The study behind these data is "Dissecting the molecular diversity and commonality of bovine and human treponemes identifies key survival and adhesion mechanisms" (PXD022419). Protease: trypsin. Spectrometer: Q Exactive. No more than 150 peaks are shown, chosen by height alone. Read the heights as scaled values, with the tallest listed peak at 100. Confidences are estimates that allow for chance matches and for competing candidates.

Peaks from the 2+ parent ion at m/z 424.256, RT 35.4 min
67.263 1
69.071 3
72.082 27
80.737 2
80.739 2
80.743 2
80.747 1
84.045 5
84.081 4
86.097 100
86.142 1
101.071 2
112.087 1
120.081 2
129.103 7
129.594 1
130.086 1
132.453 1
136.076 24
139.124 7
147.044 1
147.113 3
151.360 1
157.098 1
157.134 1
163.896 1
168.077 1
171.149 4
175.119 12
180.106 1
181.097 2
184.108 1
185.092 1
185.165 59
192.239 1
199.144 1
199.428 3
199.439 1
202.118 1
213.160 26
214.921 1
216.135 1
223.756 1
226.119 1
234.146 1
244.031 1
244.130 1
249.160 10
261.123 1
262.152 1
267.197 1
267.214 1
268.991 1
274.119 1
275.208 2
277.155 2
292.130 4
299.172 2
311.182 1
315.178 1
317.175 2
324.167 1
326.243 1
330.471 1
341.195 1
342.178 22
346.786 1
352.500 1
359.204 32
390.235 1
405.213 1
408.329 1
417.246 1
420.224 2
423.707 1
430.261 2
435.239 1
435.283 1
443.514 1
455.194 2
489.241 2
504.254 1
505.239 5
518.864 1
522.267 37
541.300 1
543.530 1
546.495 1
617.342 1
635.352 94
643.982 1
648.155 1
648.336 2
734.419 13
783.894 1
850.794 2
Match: IVIYPSR (99%)
Mods: none; Molecular formula: C40H66N10O10; Cleavages seen: 6 of 6; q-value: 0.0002; Residues whose order the peaks leave open: none
Fragment ions: 175.119 = y1, 262.152 = y2, 359.204 = y3, 522.267 = y4, 635.352 = y5, 734.419 = y6, 213.160 = b2, 326.243 = b3, 341.195 = y3-H2O, 342.178 = y3-NH3, 504.254 = y4-H2O, 505.239 = y4-NH3, 617.342 = y5-H2O, 185.165 = a2, 157.098 = int. PS-CO, 185.092 = int. PS, 249.160 = int. IY-CO, 261.123 = int. YP, 277.155 = int. IY, 72.082 = imm(V), 86.097 = imm(L/I), 112.087 = imm(R-NH3), 136.076 = imm(Y)